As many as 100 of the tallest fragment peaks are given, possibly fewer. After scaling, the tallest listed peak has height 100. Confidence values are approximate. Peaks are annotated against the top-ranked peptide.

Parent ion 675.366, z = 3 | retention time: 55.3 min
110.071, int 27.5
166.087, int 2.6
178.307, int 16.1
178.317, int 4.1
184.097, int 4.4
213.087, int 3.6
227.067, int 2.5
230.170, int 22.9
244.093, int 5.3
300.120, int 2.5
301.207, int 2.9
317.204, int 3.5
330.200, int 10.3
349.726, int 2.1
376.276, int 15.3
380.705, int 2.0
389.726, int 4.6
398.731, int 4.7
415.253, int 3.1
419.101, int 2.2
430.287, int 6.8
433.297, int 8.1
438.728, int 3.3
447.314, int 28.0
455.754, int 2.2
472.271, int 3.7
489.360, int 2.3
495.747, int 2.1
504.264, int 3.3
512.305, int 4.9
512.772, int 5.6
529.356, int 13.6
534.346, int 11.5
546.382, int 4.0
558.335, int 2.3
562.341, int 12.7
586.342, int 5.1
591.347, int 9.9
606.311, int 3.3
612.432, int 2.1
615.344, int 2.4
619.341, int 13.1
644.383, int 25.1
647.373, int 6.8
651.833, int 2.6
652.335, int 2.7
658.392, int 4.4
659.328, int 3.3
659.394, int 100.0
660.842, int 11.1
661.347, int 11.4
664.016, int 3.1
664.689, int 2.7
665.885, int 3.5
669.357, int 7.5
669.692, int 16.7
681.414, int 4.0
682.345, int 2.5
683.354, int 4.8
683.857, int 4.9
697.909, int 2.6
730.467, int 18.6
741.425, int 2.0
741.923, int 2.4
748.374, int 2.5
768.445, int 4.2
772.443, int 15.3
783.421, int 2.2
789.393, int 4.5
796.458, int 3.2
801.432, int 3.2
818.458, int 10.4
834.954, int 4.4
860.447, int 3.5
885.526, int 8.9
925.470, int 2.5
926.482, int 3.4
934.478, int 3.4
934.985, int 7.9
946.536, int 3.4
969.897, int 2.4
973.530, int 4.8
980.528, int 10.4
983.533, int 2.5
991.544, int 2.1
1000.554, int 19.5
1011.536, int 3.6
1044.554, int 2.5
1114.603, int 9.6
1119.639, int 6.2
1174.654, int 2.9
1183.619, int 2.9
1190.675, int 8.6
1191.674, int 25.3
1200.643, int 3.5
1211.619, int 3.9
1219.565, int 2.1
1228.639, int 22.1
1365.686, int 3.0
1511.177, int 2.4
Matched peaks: immonium H = 110.071 | int PD = 213.087 | intact tag = 230.170 | int DQ = 244.093 | b1 = 317.204 | y4++ = 330.200 | y1 = 376.276 | y5-H2O++ = 389.726 | y5++ = 398.731 | b2 = 430.287 | y2 = 447.314 | y6++ = 455.754 | y7-NH3++ = 504.264 | y7++ = 512.772 | b3 = 529.356 | y3 = 562.341 | b4 = 644.383 | y4 = 659.394 | precursor-H2O+++ = 669.357 | precursor-NH3+++ = 669.692 | y10-NH3++ = 682.345 | b10++ = 683.354 | b10++ iso1 = 683.857 | y11++ = 748.374 | b5 = 772.443 | b12++ = 789.393 | y5 = 796.458 | b6 = 885.526 | b7-NH3 = 983.533 | b7 = 1000.554 | b8 = 1114.603 | a9 = 1200.643 | b9-NH3 = 1211.619 | b9 = 1228.639
Candidate: [+229.1629]-SLVDQLN[+0.9840]NNHPDAK[+229.1629]
Match probability: 98%
Mods: a TMT 6/10/11-plex tag on the N-terminus, deamidation on N7 and a TMT 6/10/11-plex tag on K14
Chemical formula: C81[13C]8H144N22[15N]2O29
Calculated monoisotopic mass: 2023.0740 Da
Explained intensity: 56%
Backbone bonds with an ion: 13 of 13
Precursor neutral mass: 2023.076 Da

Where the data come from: Sample from Arabidopsis thaliana. Conditions of this sample: strain: Col-4; material: seedlings; genotype: wild type; medium: half-strength Murashige and Skoog, 1% sucrose, agar; fraction: 5. The digestion used trypsin. For these measurements the instrument was Orbitrap Fusion Lumos and fragmentation was done by HCD.